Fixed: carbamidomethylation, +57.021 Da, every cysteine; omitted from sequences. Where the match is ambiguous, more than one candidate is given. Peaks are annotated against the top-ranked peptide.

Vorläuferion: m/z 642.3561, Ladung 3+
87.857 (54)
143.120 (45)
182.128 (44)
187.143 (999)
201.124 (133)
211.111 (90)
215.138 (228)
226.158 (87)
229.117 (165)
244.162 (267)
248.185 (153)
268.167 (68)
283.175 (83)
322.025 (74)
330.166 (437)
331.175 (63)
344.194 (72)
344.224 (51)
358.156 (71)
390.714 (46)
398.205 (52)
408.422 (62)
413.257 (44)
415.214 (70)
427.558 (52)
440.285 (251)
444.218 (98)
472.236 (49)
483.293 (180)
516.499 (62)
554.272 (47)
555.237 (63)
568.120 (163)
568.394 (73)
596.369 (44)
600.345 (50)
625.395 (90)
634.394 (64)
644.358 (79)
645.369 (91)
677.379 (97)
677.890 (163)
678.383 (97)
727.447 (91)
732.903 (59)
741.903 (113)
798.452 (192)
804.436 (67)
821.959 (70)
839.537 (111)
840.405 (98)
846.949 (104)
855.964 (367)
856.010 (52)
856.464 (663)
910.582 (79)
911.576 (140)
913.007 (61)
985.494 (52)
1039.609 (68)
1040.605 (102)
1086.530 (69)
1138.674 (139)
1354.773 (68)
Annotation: a2 at 187.14 | LD-CO internal at 201.12 | b2 at 215.14 | LD internal at 229.12 | y2 at 244.16 | GKP internal at 283.18 | b3 at 330.17 | DLE internal at 358.16 | EALT internal at 415.21 | y4 at 440.29 | b5-H2O at 554.27 | y6 at 625.40 | y13 2+ at 677.38 | y14-H2O 2+ at 732.90 | y14 2+ at 741.90 | y15 2+ at 798.45 | y8 at 839.54 | y16-H2O 2+ at 846.95 | y16 2+ at 855.96 | y16 2+ iso1 at 856.46 | y9 at 910.58 | y10 at 1039.61 | b10 at 1086.53 | y11 at 1138.67
Likeliest peptide: TLDLESQVEALTGKPVPK
Assignment confidence: 99%
Modified residues: none
Molecular formula: C85H145N21O29
Theoretical neutral mass: 1924.0517 Da
Bonds covered: 11 of 17
Source protein: NSG17 protein (NSG17, Q65Z16)
Taxon: Chlamydomonas reinhardtii
Residues whose order the peaks leave open: T1-L2, S6-Q7, L11-T12, G13-K14, P15-V16, P17-K18

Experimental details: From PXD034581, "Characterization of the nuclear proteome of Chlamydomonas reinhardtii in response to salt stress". The sample analysed here came from Chlamydomonas reinhardtii. The study examines how the green alga Chlamydomonas reinhardtii adapts to moderate salt stress, which raises neutral lipid content without slowing growth. Exponential-phase cultures were given 0.1 M NaCl or plain TAP medium for 24 hours, and the nuclear proteome was compared in three biological replicates per condition. Sample conditions: strain: CC-503 cw92 mt+; material: cells; extract: nuclear proteins; medium: TAP medium; time: 24 h. The protein sample was treated with trypsin for digestion. What were the spectra measured on? maXis.